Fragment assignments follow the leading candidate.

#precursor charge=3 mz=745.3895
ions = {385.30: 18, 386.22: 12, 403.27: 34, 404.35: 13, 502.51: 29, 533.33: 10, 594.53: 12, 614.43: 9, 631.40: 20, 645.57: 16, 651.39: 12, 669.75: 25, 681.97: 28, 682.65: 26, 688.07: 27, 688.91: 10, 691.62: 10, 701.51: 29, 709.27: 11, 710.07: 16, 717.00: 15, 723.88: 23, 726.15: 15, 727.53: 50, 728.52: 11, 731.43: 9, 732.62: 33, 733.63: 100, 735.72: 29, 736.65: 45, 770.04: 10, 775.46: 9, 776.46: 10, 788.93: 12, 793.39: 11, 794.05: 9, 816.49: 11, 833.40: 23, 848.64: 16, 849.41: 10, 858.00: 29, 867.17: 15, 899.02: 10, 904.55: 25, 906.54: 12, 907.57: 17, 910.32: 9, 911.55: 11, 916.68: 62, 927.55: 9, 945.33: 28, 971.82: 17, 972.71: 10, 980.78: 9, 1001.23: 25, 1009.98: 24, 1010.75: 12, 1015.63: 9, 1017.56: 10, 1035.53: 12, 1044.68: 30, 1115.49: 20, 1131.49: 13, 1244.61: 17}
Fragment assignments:
916.68 b18²⁺
727.53 b7-H2O
736.65 y14-H2O²⁺
403.27 y3
732.62 y6
1044.68 b20²⁺
904.55 y8
1009.98 y19²⁺
833.40 y7
631.40 y5
385.30 y3-H2O
710.07 y13²⁺
645.57 y12²⁺
867.17 b17²⁺
404.35 y3 iso1
816.49 b8
728.52 b7-H2O iso1
614.43 b6-H2O or y5-NH3
980.78 b19²⁺
927.55 b9-H2O
ID: SQLTTTIAEGLSQATTEVQQK (secure)
Theoretical neutral mass: 2233.1438 Da
Precursor mass error: +1.3 ppm
Explained intensity: 38%
Backbone bonds with an ion: 11 of 20

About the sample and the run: Species in the dataset: Bathymodiolus thermophilus and Bathymodiolus azoricus. Proteins were digested with trypsin. Fragment masses are of low resolution, good to about 0.5 m/z.